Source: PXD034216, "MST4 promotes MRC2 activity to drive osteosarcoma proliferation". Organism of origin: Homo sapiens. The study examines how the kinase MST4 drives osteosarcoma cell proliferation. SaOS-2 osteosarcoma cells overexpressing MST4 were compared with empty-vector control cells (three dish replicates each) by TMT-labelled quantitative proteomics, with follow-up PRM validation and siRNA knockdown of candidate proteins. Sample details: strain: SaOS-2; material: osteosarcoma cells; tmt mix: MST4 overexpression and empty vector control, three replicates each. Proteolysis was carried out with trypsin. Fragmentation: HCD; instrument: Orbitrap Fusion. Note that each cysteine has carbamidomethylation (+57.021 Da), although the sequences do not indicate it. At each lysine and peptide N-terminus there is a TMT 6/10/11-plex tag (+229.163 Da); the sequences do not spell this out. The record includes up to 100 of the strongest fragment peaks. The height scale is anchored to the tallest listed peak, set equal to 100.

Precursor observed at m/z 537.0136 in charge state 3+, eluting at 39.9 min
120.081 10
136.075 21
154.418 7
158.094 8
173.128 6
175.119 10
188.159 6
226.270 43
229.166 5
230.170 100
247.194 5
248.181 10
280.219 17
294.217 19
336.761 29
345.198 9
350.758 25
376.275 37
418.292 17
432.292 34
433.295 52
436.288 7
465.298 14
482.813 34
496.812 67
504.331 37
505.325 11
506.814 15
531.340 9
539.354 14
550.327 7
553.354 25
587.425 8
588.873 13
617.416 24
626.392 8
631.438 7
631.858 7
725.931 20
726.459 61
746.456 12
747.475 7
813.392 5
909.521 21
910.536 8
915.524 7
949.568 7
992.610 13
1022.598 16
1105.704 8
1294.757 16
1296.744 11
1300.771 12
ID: KIYELAGK
Estimated confidence: 0.99
Molecular formula: C67[13C]12H132N13[15N]3O18; Calculated mass: 1608.0219 Da; Error: -1.8 ppm; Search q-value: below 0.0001; Species: Homo sapiens; Precursor neutral mass: 1608.019 Da
Peak identities:
- 376.28: y1
- 433.30: y2
- 504.33: y3
- 617.42: y4
- 746.46: y5
- 909.52: y6
- 1022.60: y7
- 587.43: b1
- 294.22: b1++
- 350.76: b2++
- 432.29: b3++
- 992.61: b4
- 496.81: b4++
- 1105.70: b5
- 553.35: b5++
- 588.87: b6++
- 531.34: prec-NH3+++
- 136.08: imm(Y)
- 230.17: tag ion